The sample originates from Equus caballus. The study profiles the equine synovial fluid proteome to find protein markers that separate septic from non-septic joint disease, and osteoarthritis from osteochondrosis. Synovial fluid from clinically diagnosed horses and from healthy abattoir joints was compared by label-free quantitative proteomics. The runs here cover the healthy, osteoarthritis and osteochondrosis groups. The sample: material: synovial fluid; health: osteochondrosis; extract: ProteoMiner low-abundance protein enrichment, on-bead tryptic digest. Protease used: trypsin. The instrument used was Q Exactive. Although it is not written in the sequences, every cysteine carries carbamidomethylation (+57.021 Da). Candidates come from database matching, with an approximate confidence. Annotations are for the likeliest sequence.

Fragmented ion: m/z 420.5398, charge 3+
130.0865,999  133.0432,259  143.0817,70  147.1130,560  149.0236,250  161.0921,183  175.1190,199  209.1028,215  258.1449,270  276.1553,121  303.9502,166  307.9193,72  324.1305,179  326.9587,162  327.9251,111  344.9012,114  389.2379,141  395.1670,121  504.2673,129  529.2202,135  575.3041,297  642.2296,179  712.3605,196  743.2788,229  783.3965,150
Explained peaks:
130.09: y1-17
133.04: immonium C(cam)
147.11: y1
209.10: internal-AH
258.14: y2-18
276.16: y2
324.13: internal-HAD
389.24: y3
395.17: internal-AHAD
504.27: y4
575.30: y5
712.36: y6
783.40: y7
Candidate sequences:
1. KTSCAHADLEK, 99%
Theoretical neutral mass: 1258.5976 Da
Protein match: Complement C5 (C5, A0A9L0RMF3)
Residues: 1603-1613
Species: Equus caballus